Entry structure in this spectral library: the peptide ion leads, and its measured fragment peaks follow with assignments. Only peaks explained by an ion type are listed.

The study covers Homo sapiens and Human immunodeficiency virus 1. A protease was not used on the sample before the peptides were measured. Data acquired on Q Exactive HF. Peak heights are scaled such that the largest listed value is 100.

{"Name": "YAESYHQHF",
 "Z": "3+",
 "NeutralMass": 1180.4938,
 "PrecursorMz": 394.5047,
 "data": [[1018.438,13,"y8"],[947.401,5,"y7"],[929.388,17,"y7-H2O"],[818.358,23,"y6"],[731.326,8,"y5"],[568.263,15,"y4"],[516.220,4,"internal SYHQ"],[431.204,3,"y3"],[414.177,6,"y3-NH3"],[303.145,7,"y2"],[288.119,3,"internal AES"],[266.125,4,"internal HQ"],[235.108,4,"b2"],[207.113,16,"a2"],[201.087,11,"internal AE"],[173.092,14,"internal AE-CO"],[166.086,7,"y1"],[136.076,100,"imm Y"],[120.081,18,"imm F"],[110.071,12,"imm H"],[102.055,5,"imm E"],[84.044,2,"imm E-H2O"]]}
Confidence: 99%

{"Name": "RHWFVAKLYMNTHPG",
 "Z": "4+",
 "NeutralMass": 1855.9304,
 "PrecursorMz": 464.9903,
 "data": [[932.428,19,"y8"],[819.344,23,"y7"],[797.420,29,"b6"],[726.382,24,"b5"],[656.282,21,"y6"],[627.314,37,"b4"],[599.320,33,"a4"],[480.246,44,"b3"],[294.167,60,"b2"],[173.092,100,"y2"],[159.092,54,"imm W"],[136.076,62,"imm Y"]]}
Confidence: 99%

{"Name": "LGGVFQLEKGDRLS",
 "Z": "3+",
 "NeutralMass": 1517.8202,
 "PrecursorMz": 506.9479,
 "data": [[1405.742,100,"y13"],[1348.731,35,"y12"],[1192.629,36,"y10"],[1045.561,9,"y9"],[917.504,20,"y8"],[804.420,14,"y7"],[547.284,13,"y5"],[228.134,7,"b3"],[214.118,6,"internal GGV"],[171.113,9,"b2"],[143.118,7,"a2"],[120.081,39,"imm F"]]}
Confidence: 99%

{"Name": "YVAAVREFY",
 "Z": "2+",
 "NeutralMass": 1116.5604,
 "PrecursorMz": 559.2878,
 "data": [[954.505,5,"y8"],[855.435,100,"y7"],[784.398,13,"y6"],[713.361,8,"y5"],[263.139,19,"b2"],[235.144,54,"a2"],[182.081,19,"y1"],[136.076,56,"imm Y"],[120.081,26,"imm F"]]}
Confidence: 99%

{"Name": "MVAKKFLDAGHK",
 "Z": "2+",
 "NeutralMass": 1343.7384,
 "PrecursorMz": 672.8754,
 "data": [[1344.743,100,"precursor"],[1213.704,5,"y11"],[1198.639,12,"b11"],[1170.642,7,"a11"],[1114.635,22,"y10"],[1096.623,4,"y10-H2O"],[1061.581,3,"b10"],[1043.599,9,"y9"],[986.541,2,"b9-H2O"],[933.522,11,"b8"],[915.504,23,"y8"],[897.492,5,"y8-H2O"],[818.495,2,"b7"],[787.408,21,"y7"],[769.398,5,"y7-H2O"],[705.411,2,"b6"],[640.341,5,"y6"],[558.343,3,"b5"],[527.257,4,"y5"],[430.248,2,"b4"],[412.230,18,"y4"],[394.219,2,"y4-H2O"],[341.193,2,"y3"],[302.153,6,"b3"],[284.172,3,"y2"],[266.161,2,"y2-H2O"],[266.124,2,"internal AGH"],[257.197,2,"internal KK"],[231.116,10,"b2"],[203.121,13,"a2"],[200.139,17,"internal AK"],[147.113,3,"y1"],[129.102,27,"y1-H2O"],[110.071,4,"imm H"],[104.053,2,"imm M"]]}
Confidence: 99%